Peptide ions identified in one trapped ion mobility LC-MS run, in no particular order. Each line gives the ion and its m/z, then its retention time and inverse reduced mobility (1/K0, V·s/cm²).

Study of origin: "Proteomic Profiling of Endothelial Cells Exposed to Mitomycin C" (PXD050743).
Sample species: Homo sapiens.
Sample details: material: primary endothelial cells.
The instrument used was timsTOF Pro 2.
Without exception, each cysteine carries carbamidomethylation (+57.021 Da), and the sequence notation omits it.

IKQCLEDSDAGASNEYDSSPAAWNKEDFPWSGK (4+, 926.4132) RT 37.9 min; 1/K0 = 1.046
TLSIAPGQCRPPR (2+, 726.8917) RT 15.5 min; 1/K0 = 1.041
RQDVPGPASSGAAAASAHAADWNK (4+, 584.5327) RT 42.5 min; 1/K0 = 0.896
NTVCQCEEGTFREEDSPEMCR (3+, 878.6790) RT 17.1 min; 1/K0 = 0.956
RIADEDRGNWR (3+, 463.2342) RT 8.3 min; 1/K0 = 0.780
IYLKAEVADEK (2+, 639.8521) RT 15.9 min; 1/K0 = 0.977
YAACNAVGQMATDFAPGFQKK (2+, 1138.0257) RT 39.7 min; 1/K0 = 1.329
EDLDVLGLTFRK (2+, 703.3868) RT 45.5 min; 1/K0 = 1.031
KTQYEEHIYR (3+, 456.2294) RT 8.4 min; 1/K0 = 0.794
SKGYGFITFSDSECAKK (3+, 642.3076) RT 23.4 min; 1/K0 = 0.914
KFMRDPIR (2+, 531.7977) RT 10.0 min; 1/K0 = 0.867
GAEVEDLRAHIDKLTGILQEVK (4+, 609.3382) RT 52.7 min; 1/K0 = 0.886
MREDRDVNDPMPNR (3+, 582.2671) RT 9.4 min; 1/K0 = 0.818
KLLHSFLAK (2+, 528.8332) RT 15.6 min; 1/K0 = 0.880
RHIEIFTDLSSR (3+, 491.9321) RT 23.8 min; 1/K0 = 0.766
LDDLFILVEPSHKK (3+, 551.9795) RT 43.4 min; 1/K0 = 0.847
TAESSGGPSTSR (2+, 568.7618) RT 5.5 min; 1/K0 = 0.875
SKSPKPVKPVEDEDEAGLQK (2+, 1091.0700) RT 9.2 min; 1/K0 = 1.269
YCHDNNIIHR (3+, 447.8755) RT 8.0 min; 1/K0 = 0.730
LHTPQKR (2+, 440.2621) RT 2.7 min; 1/K0 = 0.793
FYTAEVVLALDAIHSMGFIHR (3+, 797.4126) RT 61.7 min; 1/K0 = 1.075
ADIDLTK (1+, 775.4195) RT 9.8 min; 1/K0 = 1.069
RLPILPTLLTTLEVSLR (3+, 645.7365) RT 63.1 min; 1/K0 = 0.976
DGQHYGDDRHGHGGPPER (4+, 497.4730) RT 5.8 min; 1/K0 = 0.843
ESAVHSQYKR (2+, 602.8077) RT 5.5 min; 1/K0 = 0.913
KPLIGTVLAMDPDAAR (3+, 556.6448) RT 40.9 min; 1/K0 = 0.881
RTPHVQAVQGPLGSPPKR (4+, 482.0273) RT 11.9 min; 1/K0 = 0.844
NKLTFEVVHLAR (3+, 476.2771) RT 28.4 min; 1/K0 = 0.818
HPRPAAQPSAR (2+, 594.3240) RT 5.5 min; 1/K0 = 0.913
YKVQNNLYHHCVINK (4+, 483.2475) RT 11.5 min; 1/K0 = 0.790
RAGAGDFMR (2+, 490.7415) RT 9.9 min; 1/K0 = 0.842
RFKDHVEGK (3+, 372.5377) RT 5.2 min; 1/K0 = 0.709